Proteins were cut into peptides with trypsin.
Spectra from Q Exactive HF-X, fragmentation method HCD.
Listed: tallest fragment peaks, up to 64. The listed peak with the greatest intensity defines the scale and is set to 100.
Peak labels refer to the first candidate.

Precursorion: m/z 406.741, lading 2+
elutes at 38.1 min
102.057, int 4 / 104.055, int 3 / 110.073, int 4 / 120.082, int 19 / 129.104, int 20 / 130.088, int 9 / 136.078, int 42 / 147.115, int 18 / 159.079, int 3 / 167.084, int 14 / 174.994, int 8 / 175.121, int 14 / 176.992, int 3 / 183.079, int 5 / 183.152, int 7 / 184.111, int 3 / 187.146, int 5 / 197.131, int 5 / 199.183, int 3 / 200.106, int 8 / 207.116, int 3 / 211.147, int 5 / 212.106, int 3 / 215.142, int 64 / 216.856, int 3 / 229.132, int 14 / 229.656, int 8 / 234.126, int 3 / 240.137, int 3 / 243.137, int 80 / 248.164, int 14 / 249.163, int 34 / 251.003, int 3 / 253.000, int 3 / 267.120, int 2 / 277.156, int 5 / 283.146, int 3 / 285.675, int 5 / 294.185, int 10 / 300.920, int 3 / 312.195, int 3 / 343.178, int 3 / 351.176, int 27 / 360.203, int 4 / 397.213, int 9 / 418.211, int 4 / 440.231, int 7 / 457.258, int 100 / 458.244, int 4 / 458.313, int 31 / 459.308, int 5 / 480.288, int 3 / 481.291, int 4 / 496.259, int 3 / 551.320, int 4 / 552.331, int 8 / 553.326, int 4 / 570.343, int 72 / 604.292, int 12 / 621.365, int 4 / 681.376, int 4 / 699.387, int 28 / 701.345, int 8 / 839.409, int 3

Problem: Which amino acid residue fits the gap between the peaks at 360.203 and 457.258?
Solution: The gap is 97.055, which matches proline (P), residue mass 97.053.

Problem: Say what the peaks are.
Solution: 102.06 immonium E; 175.12 y1+; 183.15 int. LP-CO; 184.11 int. PN-CO; 211.15 int. LP; 212.11 int. PN; 215.14 a2+; 229.13 y4++; 243.14 b2+; 283.15 int. PNA; 285.68 y5++; 343.18 y3-NH3+; 360.20 y3+; 440.23 y4-NH3+; 457.26 y4+; 570.34 y5+; 681.38 y6-H2O+; 699.39 y6+

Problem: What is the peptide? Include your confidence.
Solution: LELPNAR
P(correct): 99%

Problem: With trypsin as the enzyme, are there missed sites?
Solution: No, none.

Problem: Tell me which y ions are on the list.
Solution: y1, y3, y4, y5 and y6.

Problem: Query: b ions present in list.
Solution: b2.

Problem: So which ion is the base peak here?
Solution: m/z 457.258 represents y4+, namely the last 4 residues (PNAR), charge 1+.